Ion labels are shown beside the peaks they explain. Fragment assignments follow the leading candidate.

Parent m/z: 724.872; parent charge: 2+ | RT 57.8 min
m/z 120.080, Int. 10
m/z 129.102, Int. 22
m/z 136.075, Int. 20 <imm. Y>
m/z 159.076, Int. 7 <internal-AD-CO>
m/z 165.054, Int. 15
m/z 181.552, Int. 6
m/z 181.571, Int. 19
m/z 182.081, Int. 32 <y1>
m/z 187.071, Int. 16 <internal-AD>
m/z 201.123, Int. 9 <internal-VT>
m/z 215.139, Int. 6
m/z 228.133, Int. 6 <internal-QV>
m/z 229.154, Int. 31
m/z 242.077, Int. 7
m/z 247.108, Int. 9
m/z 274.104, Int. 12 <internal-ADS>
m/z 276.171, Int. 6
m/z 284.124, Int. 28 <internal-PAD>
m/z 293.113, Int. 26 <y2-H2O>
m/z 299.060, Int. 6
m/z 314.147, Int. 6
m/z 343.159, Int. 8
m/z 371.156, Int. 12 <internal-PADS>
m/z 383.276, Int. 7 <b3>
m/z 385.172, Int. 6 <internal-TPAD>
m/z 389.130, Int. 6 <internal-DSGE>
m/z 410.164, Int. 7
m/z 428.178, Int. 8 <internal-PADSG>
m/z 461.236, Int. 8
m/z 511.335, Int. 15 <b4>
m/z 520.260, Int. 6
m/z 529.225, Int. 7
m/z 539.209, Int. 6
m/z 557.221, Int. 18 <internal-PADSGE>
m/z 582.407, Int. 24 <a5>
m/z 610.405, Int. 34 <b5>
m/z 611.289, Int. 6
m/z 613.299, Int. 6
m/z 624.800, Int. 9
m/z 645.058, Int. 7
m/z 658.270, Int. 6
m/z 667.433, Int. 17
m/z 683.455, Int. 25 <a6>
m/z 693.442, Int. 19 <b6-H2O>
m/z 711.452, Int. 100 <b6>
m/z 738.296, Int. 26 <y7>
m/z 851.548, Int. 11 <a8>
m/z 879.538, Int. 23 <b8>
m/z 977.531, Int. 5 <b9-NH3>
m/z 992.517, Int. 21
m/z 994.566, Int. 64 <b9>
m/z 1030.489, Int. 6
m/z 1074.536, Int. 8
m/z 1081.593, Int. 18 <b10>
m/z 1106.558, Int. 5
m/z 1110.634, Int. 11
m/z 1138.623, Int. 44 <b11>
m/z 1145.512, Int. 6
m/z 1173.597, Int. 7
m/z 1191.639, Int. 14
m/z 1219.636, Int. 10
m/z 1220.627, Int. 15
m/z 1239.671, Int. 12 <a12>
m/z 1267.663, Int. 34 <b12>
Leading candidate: RLLQVTPADSGEY
Reliability: 99%
Elemental formula: C63H101N17O22 | Calculated mass: 1447.7307 Da | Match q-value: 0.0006 | From protein: Basement membrane-specific heparan sulfate proteoglycan core protein (HSPG2, P98160) | Location: 2489-2501 | Residues whose order the peaks leave open: R1-L3, P7-A8

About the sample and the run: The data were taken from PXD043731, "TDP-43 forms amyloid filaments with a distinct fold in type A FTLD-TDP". The material is from Homo sapiens. The peptides result from digestion with chymotrypsin. Fragmentation was carried out by HCD, with Orbitrap Eclipse as the instrument.